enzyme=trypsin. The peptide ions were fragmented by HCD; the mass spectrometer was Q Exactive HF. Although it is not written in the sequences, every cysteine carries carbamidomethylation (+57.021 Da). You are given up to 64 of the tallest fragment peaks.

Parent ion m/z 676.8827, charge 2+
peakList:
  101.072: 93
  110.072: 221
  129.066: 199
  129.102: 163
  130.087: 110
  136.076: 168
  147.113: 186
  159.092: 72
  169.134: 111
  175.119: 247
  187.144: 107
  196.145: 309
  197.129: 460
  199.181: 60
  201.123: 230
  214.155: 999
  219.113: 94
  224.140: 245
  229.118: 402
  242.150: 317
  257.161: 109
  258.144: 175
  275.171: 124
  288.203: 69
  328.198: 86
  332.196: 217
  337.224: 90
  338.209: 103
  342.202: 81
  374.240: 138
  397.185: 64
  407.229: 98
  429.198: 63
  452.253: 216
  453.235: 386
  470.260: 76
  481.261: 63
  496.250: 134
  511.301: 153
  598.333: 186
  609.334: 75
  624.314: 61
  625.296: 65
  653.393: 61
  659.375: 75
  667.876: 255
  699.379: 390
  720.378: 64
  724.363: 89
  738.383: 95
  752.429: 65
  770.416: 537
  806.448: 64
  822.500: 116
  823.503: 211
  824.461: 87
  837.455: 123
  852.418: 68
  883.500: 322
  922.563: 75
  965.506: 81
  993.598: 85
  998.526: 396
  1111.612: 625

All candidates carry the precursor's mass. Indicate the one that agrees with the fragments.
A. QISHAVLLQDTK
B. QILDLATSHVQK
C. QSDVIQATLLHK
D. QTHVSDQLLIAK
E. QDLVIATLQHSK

B.

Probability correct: 99%
Assignments: 101.072 -> a1 | 110.072 -> immonium H | 129.102 -> y1-H2O | 130.087 -> y1-NH3 | 147.113 -> y1 | 201.123 -> internal LD-CO | 214.155 -> a2 | 224.140 -> b2-H2O | 229.118 -> internal LD | 242.150 -> b2 | 257.161 -> y2-H2O | 258.144 -> y2-NH3 | 275.171 -> y2 | 337.224 -> b3-H2O | 338.209 -> b3-NH3 | 342.202 -> internal ILD | 374.240 -> y3 | 397.185 -> internal ATSH | 452.253 -> b4-H2O | 453.235 -> b4-NH3 | 470.260 -> b4 | 481.261 -> b9-H2O++ | 511.301 -> y4 | 598.333 -> y5 | 667.876 -> precursor-H2O++ | 699.379 -> y6 | 770.416 -> y7 | 883.500 -> y8 | 998.526 -> y9 | 1111.612 -> y10